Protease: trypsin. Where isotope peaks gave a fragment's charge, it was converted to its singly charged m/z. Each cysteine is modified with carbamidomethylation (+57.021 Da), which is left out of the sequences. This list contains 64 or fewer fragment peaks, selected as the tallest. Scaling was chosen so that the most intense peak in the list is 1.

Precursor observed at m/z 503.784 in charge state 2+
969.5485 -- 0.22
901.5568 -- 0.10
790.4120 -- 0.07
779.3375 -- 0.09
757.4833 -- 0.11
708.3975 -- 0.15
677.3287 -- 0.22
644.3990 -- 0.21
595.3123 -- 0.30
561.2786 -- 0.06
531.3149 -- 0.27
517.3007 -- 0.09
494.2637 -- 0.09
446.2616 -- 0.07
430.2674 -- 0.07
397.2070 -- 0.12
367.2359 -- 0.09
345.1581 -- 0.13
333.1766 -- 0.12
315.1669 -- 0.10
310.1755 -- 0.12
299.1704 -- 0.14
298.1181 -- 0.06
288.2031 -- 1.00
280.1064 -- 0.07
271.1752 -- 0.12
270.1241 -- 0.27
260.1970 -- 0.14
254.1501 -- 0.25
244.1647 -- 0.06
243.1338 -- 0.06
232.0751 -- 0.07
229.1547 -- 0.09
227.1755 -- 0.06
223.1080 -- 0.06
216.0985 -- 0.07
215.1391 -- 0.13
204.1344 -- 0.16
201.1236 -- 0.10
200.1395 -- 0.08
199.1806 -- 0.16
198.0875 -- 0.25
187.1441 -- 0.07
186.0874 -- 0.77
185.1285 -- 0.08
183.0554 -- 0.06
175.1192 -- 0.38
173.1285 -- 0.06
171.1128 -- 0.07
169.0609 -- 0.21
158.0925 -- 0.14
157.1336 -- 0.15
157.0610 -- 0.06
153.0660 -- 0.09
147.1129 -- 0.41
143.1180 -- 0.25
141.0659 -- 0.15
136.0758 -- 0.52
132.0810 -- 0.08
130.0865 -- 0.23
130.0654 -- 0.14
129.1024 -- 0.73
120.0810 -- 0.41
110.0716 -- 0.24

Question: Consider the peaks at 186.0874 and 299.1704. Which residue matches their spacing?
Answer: A gap of 113.0830 fits leucine or isoleucine (L/I), residue mass 113.0841.

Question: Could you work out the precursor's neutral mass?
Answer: 1005.553 Da. Working: subtract the proton mass 1.00728 from the m/z, then multiply by 2.

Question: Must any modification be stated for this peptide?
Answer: Yep: oxidation on M7.

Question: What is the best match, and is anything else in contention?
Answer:
1. ANLLTSM(+15.99)IK	near certain

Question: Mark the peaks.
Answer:
  129.1024 y1-18
  130.0865 y1-17
  147.1129 y1
  158.0925 a2
  169.0609 b2-17
  186.0874 b2
  260.1970 y2
  271.1752 a3
  299.1704 b3
  430.2674 y4-64
  494.2637 y4
  531.3149 y5-64
  595.3123 y5
  644.3990 y6-64
  708.3975 y6
  757.4833 y7-64

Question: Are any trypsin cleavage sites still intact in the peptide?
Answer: There are none.

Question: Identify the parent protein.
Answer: SFRICE_013846 (LOC118269318, A0A2H1WTM8, Spodoptera frugiperda), residues 98 to 106 (not unique: other genes encoding it, 1).

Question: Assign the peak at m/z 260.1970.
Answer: m/z 260.1970 is y2: the last 2 residues (IK), charge 1+.